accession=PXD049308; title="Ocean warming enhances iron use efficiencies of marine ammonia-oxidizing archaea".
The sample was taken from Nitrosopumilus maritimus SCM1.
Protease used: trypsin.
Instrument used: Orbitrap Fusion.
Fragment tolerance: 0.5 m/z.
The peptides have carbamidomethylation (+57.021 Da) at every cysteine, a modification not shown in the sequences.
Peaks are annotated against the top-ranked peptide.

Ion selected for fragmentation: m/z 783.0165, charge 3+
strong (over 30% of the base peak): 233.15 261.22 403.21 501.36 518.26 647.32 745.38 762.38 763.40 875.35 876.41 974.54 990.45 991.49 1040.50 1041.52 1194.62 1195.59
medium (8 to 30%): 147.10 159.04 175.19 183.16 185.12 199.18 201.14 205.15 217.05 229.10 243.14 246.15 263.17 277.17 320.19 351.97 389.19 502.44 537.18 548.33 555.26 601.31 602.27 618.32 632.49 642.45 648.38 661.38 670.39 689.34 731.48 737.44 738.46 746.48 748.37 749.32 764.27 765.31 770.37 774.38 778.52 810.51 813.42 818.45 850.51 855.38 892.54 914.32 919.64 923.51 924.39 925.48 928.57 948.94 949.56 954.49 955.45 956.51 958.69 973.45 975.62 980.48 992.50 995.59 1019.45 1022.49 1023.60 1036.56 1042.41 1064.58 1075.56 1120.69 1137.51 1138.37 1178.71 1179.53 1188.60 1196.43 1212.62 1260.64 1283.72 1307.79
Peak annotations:
| m/z | ion |
|---|---|
| 175.19 | y1 |
| 403.21 | y3 |
| 518.26 | y4 |
| 647.32 | y5 |
| 762.38 | y6 |
| 875.35 | y7 |
| 990.45 | y8 |
| 1137.51 | y9 |
| 1194.62 | y10 |
| 261.22 | b2 |
| 618.32 | b6 |
| 925.48 | b8 |
| 1040.50 | b9 |
| 243.14 | b2-H2O |
| 601.31 | b6-NH3 |
| 748.37 | b7-NH3 |
| 1022.49 | b9-H2O |
| 233.15 | a2 |
| 648.38 | y5 13C |
| 763.40 | y6 13C |
| 991.49 | y8 13C |
| 1195.59 | y10 13C |
Candidates: {"FLVGSNFCDIGFDLDEDNNR": 0.99}
Formula: C101H147N27O36S | Calculated monoisotopic mass: 2346.0223 Da | Mass error: +2.3 ppm | Backbone bonds with an ion: 13 of 19 | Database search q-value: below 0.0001 | Source protein: Putative [LysW]-L-2-aminoadipate/[LysW]-L-glutamate phosphate reductase (lysY, A9A1K6) | Position in protein: 287-306 | Protein's organism: Nitrosopumilus maritimus